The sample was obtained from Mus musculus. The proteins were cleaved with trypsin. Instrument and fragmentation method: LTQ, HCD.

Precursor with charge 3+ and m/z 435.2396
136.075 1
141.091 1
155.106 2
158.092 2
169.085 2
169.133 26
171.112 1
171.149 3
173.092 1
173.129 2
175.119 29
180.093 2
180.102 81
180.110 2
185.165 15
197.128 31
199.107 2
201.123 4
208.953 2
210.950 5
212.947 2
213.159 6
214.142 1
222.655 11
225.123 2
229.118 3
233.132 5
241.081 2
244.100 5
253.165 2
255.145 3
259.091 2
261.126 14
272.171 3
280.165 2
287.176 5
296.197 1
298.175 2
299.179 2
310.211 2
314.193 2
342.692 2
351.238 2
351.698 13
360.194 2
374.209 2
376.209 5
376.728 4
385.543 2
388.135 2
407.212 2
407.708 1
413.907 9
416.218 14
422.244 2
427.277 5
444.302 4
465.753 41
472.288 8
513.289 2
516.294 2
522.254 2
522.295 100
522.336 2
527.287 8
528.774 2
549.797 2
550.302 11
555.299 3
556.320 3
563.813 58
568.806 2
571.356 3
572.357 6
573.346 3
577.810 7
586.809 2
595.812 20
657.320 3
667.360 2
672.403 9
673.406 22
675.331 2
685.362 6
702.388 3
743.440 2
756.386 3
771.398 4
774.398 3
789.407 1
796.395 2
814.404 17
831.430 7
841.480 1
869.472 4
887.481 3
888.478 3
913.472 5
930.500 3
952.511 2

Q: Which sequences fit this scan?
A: LM[Oxidation]LVEEELRR (prob. 0.99)

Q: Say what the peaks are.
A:
y8(2+): 522.30
y9-CH4SO(2+): 563.81
y7(2+): 465.75
b2-CH4SO: 197.13
y1: 175.12
y9(2+): 595.81
y6-NH3: 814.40
internal-LV-CO: 185.17
b2: 261.13
y6(2+): 416.22
y5(2+): 351.70
y3(2+): 222.66
p-CH4SO(3+): 413.91
y6: 831.43
y5-NH3: 685.36
internal-LV: 213.16
y4(2+): 287.18
y7-NH3: 913.47
a2: 233.13
y3-NH3: 427.28
y3: 444.30
internal-VE-CO: 201.12
y4-NH3: 556.32
y7: 930.50
y5: 702.39
internal-VE: 229.12
y4: 573.35
y8-H2O(2+): 513.29
y1-NH3: 158.09
b3-CH4SO: 310.21
y2-NH3: 314.19
b3: 374.21
y6-H2O(2+): 407.21
internal-M[Oxidation]LV: 360.19
internal-EEE: 388.14
internal-EE: 259.09
internal-EE-H2O: 241.08
y5-H2O(2+): 342.69
y9-H2O(2+): 586.81
y6-NH3(2+): 407.71
y3-NH3(2+): 214.14

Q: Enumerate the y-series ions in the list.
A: y1, y3, y4, y5, y6, y7, y8 and y9.

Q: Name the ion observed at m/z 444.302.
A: The peak at m/z 444.302 is the ion y3, which here means the last 3 residues (LRR), charge 1+.